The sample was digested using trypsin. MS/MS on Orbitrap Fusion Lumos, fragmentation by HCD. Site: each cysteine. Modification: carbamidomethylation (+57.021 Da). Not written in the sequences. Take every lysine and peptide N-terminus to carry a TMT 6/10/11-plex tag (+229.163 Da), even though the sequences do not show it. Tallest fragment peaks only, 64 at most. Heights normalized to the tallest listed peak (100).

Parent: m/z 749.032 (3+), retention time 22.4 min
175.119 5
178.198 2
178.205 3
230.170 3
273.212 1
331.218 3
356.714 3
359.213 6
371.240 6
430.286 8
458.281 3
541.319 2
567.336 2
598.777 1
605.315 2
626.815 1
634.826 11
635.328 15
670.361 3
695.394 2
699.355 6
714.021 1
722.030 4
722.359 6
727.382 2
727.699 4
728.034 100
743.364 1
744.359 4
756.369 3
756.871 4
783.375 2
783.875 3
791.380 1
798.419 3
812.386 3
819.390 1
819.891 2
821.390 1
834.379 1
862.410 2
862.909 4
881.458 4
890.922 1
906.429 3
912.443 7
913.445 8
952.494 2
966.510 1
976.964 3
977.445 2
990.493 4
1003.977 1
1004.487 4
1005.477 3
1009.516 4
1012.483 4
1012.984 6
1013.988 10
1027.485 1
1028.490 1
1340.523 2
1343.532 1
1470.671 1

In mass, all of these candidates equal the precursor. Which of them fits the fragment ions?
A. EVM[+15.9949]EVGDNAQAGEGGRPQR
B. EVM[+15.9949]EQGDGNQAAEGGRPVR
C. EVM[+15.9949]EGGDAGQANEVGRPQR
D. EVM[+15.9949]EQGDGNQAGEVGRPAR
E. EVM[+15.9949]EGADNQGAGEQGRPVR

Final answer: E, EVM[+15.9949]EGADNQGAGEQGRPVR. Ion matches (b and y): 6 for A, 7 for B, 8 for C, 6 for D and 11 for E.

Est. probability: 99%
Fragment matches: 175.119 is y1, 230.170 is whole tag, 331.218 is a1, 356.714 is y6 2+, 359.213 is b1, 371.240 is y3, 430.286 is a2, 458.281 is b2, 541.319 is b3-CH4SO, 567.336 is y5-NH3, 605.315 is b3, 634.826 is y12 2+, 635.328 is y12 2+ M+1, 670.361 is b4-CH4SO, 695.394 is y6-NH3, 727.382 is b5-CH4SO, 727.699 is parent-CH4SO 3+, 743.364 is parent-NH3 3+, 756.369 is y15 2+, 756.871 is y15 2+ M+1, 791.380 is b5, 798.419 is b6-CH4SO, 862.410 is b6, 881.458 is y8-NH3, 913.445 is b7-CH4SO, 952.494 is y9-NH3, 977.445 is b7, 1009.516 is y10-NH3, 1027.485 is b18-NH3 2+